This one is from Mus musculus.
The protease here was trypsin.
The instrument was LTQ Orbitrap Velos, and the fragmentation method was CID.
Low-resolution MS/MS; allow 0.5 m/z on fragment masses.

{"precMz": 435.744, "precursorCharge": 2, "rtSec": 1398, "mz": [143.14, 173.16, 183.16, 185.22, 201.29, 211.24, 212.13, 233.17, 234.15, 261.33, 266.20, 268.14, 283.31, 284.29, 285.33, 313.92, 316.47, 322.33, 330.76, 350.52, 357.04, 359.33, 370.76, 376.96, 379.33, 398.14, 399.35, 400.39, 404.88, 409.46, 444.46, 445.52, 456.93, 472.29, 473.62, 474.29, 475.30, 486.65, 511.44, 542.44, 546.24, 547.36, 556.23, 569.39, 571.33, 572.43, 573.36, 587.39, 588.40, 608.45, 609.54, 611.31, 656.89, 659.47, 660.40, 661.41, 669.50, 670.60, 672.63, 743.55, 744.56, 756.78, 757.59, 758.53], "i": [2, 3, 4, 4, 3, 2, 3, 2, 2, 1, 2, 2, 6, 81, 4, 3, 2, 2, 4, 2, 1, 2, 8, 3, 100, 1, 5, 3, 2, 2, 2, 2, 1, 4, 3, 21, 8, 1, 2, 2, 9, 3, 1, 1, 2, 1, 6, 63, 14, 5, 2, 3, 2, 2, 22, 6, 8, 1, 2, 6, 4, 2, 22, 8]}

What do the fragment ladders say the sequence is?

Precursor at m/z 435.744 and 2+, hence neutral mass 869.473 Da.

y series, reading in from the C-terminus, initial value water plus a proton (19.018):
y? 185.22: +166.20 = residues not identified by this step
y? 284.29: +99.07 = V
y? 399.35: +115.06 = D
y? 546.24: +146.89 = F
y? 660.40: +114.16 = N
y? 757.59: +97.19 = P
Remaining mass between the last y ion and MH+: 112.89 = L/I

b ions read from the N-terminal end; the starting point is a proton (1.007):
b? 472.29: +471.28 = residues not identified by this step
b? 587.39: +115.10 = D
Last b ion to MH+ minus water: 265.08 = a gap (could be H + K/Q, in either order)

Combined: LPNFDV<gap 166.20>. These steps give only the mass of each gap. Read L as L or I.

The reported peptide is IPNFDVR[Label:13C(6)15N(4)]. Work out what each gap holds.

166.20 = R[Label:13C(6)15N(4)] (calculated 166.109)
Total: 869.463 Da calculated, 869.473 Da from the precursor.

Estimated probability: 99%
Peaks accounted for:
- y1+ +R[Label:13C(6)15N(4)], 185.22
- y2+ +V, 284.29
- y3+ +D, 399.35
- y4+ +F, 546.24
- y5+ +N, 660.40
- y5++, 330.76
- y6+ +P, 757.59
- y6++, 379.33
- b4+, 472.29
- b5+ +D, 587.39
- b6-NH3+, 669.50
- a2+, 183.16
- y4+ 13C, 547.36
- b5+ 13C, 588.40
- y5+ 13C, 661.41
- b6-NH3+ 13C, 670.60
- y6+ 13C, 758.53